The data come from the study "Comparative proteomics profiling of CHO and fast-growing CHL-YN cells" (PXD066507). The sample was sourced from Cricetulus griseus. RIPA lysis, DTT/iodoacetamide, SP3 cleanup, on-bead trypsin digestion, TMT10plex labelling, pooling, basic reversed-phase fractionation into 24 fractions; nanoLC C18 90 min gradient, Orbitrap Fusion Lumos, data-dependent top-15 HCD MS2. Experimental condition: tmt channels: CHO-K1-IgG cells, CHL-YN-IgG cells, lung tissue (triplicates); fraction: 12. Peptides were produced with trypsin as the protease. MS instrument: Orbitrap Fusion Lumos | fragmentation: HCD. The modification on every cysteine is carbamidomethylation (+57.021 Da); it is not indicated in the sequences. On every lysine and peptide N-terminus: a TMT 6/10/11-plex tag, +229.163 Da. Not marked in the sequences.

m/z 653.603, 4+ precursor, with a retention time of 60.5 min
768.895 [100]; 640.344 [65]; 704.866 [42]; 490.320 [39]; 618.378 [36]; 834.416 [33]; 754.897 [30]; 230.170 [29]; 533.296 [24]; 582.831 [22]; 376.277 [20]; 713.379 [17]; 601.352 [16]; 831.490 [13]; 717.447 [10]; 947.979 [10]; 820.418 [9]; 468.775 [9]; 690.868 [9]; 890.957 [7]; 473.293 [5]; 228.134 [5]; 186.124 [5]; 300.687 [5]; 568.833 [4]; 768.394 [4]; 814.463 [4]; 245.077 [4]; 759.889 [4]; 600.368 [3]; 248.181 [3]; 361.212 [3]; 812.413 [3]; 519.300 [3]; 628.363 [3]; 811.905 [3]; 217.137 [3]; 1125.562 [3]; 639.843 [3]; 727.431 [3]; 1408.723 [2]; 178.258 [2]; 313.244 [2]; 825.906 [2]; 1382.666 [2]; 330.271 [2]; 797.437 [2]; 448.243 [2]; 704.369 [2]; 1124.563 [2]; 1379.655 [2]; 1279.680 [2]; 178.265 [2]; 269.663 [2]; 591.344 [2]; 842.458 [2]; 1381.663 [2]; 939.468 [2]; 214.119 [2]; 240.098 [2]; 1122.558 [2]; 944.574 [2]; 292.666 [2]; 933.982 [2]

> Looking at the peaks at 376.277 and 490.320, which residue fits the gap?
The gap comes to 114.043. The residue that fits is asparagine (N), residue mass 114.043.

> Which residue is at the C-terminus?
Residue: lysine (K).

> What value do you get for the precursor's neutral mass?
Neutral mass: 2610.383 Da; formula: (m/z − 1.00728) × 4.

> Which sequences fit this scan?
1. MSMKEVDEQMLNVQNK - 99%

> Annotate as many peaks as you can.
int(NV-CO) (186.124) | int(NV) (214.119) | int(LN) (228.134) | intact tag (230.170) | int(DE) (245.077) | b1 (361.212) | y1 (376.277) | b2 (448.243) | b4++ (468.775) | y2-NH3 (473.293) | y2 (490.320) | b5++ (533.296) | b6++ (582.831) | y3-H2O (600.368) | y3-NH3 (601.352) | y3 (618.378) | b7++ (640.344) | b8++ (704.866) | y4 (717.447) | b9-H2O++ (759.889) | b9++ (768.895) | y5-NH3 (814.463) | b10-NH3++ (825.906) | y5 (831.490) | b10++ (834.416) | b11++ (890.957) | b12-NH3++ (939.468) | y6 (944.574) | b12++ (947.979) | b7 (1279.680) | b8 (1408.723)

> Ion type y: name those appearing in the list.
y1, y2, y3, y4, y5 and y6.

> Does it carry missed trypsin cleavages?
Missed sites: 1, after K4.

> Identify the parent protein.
Tubulin beta-5 chain (TUBB5, P69893), residues 321 to 336; the same sequence is also encoded elsewhere (other genes: 8).